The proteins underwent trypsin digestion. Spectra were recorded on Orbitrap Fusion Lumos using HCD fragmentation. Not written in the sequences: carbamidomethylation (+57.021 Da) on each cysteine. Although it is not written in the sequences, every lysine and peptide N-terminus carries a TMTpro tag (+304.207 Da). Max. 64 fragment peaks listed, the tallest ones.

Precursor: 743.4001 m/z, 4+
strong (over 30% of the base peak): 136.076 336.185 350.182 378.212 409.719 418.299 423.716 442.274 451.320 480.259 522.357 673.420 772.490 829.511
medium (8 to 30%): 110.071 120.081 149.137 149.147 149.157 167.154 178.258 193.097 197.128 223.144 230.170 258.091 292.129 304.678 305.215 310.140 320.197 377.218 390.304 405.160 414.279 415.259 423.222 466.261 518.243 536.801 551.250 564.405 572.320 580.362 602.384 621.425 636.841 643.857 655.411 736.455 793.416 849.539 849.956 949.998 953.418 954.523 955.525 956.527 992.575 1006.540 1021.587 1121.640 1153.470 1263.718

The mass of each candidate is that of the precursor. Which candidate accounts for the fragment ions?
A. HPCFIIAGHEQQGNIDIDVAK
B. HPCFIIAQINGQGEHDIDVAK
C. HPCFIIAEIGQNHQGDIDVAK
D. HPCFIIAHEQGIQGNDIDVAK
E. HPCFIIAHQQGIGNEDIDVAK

Answer: C
Matched fragment ions of the b and y series: 13 for A, 13 for B, 18 for C, 13 for D and 13 for E.

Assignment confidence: 99%
Labelled peaks: immonium H = 110.071, immonium F = 120.081, int PC = 258.091, cleaved tag = 305.215, b3^2+ = 350.182, int PCF = 405.160, a1 = 414.279, b4^2+ = 423.716, b1 = 442.274, y1 = 451.320, b5^2+ = 480.259, int PCFI = 518.243, y2 = 522.357, b6^2+ = 536.801, b7^2+ = 572.320, y3 = 621.425, b8^2+ = 636.841, y9^2+ = 643.857, y4 = 736.455, y12^2+ = 793.416, y5 = 849.539, y13^2+ = 849.956, y15^2+ = 949.998, y16^2+ = 1006.540, y7 = 1021.587